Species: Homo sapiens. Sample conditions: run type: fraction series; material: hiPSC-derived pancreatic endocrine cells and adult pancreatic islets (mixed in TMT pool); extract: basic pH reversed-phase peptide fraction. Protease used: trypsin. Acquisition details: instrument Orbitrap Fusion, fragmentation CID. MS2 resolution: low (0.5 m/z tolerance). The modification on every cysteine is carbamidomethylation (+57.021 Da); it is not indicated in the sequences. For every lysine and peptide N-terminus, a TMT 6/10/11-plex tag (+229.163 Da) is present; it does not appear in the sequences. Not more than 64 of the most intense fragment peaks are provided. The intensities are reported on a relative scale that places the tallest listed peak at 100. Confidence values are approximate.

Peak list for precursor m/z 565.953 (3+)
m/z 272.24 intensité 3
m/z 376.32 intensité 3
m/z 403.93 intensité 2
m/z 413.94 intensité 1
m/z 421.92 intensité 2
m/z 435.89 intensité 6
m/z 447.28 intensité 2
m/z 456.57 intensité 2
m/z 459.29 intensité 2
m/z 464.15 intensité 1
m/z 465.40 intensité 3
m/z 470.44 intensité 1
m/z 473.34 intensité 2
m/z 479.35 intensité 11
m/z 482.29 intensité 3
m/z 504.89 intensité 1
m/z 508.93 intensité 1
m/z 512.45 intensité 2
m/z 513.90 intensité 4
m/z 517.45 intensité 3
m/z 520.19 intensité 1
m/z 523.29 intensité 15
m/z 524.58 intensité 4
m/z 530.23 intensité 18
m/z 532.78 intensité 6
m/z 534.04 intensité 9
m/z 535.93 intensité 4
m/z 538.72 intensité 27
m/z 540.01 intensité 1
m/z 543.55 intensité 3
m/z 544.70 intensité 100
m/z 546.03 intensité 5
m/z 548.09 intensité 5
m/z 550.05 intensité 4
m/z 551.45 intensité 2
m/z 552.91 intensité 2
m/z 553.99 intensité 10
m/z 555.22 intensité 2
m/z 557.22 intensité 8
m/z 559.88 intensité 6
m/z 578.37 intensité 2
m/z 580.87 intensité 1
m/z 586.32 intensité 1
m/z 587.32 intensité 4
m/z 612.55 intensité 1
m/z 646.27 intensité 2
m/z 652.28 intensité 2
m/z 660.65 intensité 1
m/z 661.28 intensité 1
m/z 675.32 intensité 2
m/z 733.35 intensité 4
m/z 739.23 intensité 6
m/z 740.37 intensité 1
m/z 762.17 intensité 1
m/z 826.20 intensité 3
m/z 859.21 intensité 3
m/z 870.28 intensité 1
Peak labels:
376.32 y1
523.29 y2
739.23 y4
482.29 y6++
733.35 b4
435.89 b5++
479.35 b6++
587.32 b8++
740.37 y4 13C
Putative peptide: NEIM[Oxidation]HSSEM[Oxidation]K
How sure: 99%
Next best: none
Modified residues: oxidation on M4 and oxidation on M9
Formula: C64[13C]8H120N16[15N]2O24S2
Explained intensity: 16%
Bonds covered: 5 of 9
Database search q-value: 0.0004
From protein: Uncharacterized protein CXorf38 (CXorf38, Q8TB03)
Location: 163-172
Protein's organism: Homo sapiens
Measured neutral mass: 1694.837 Da
Stretches of unproven order: N1-M4, S7-E8